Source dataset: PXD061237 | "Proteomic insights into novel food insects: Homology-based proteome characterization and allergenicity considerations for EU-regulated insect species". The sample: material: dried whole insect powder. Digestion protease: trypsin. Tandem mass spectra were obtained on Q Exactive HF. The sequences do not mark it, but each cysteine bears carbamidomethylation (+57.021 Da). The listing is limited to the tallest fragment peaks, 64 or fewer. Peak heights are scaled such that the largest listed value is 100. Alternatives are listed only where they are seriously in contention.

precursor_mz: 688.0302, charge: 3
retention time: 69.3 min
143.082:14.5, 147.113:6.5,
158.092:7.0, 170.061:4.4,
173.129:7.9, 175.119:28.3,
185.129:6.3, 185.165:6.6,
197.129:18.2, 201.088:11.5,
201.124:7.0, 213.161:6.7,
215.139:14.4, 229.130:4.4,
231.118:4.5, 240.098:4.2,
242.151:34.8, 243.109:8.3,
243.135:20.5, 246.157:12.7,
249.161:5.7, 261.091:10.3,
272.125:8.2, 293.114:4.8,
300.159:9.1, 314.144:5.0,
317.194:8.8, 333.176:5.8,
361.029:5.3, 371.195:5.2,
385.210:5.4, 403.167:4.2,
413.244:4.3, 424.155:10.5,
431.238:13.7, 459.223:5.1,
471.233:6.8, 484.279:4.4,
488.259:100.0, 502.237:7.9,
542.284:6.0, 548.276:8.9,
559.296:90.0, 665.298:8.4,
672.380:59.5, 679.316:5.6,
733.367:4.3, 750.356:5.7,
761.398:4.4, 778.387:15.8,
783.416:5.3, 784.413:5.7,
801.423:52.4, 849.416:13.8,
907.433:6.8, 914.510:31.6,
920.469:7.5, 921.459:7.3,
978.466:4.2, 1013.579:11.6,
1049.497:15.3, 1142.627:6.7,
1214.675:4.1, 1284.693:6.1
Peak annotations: 175.119 -> y1 +R; 246.157 -> y2 +A; 317.194 -> y3 +A; 431.238 -> y4 +N; 488.259 -> y5 +G; 559.296 -> y6 +A; 672.380 -> y7 +L; 801.423 -> y8 +E; 914.510 -> y9 +L; 1013.579 -> y10 +V; 1142.627 -> y11 +E; 1284.693 -> y13 +AA; 143.082 -> b2 +AA; 242.151 -> b3 +V; 502.237 -> b5 +ME; 665.298 -> b6 +Y; 778.387 -> b7 +L; 849.416 -> b8 +A; 1049.497 -> b10 +AE; 158.092 -> y1-NH3; 229.130 -> y2-NH3; 471.233 -> y5-NH3; 783.416 -> y8-H2O; 185.129 -> internal LA; 185.165 -> internal VL-CO; 201.088 -> internal AE; 213.161 -> internal VL; 215.139 -> internal LE-CO; 231.118 -> internal VM; 243.109 -> internal AGN; 243.135 -> internal LE; 261.091 -> internal ME; 272.125 -> internal AAE; 293.114 -> internal EY; 314.144 -> internal AGNA; 371.195 -> internal AAEV; 385.210 -> internal LAAE; 413.244 -> internal AEVL; 424.155 -> internal MEY
Interpretation: AAVMEYLAAEVLELAGNAAR, 99%
Modified residues: none | Calculated monoisotopic mass: 2061.0565 Da | Precursor error: +6.0 ppm | Share of listed intensity explained: 81% | Termini: one end was not made by the enzyme | Residues whose order the peaks leave open: M4-E5